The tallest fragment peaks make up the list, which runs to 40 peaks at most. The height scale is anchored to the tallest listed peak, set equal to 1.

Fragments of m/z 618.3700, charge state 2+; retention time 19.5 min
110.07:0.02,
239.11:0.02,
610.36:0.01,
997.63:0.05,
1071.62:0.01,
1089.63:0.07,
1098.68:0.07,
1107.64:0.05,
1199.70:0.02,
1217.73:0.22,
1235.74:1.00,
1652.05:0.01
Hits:
* HTNNLRPKKK | 90%
Modified residues: none
Matched intensity: 80%
Bonds covered: 3 of 9
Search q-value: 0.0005
Protein match: Ubiquitin-ribosomal protein eL40 fusion protein (UBA52, P62987)
Protein positions: 117-126
Measured neutral mass: 1234.725 Da
Fragment annotation: imm(H) = 110.07, b2 = 239.11, y8 = 997.63, b9-H2O = 1071.62, b9 = 1089.63, y9 = 1098.68, parent = 1235.74

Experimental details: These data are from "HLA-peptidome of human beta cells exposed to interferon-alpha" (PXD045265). The sample was prepared from Homo sapiens. Sample details: strain: ECN90 beta-cell line; material: pancreatic beta cells; treatment: interferon-alpha; fraction: even HPLC fractions pool. The peptides were measured without protease digestion. The data come from Q Exactive HF.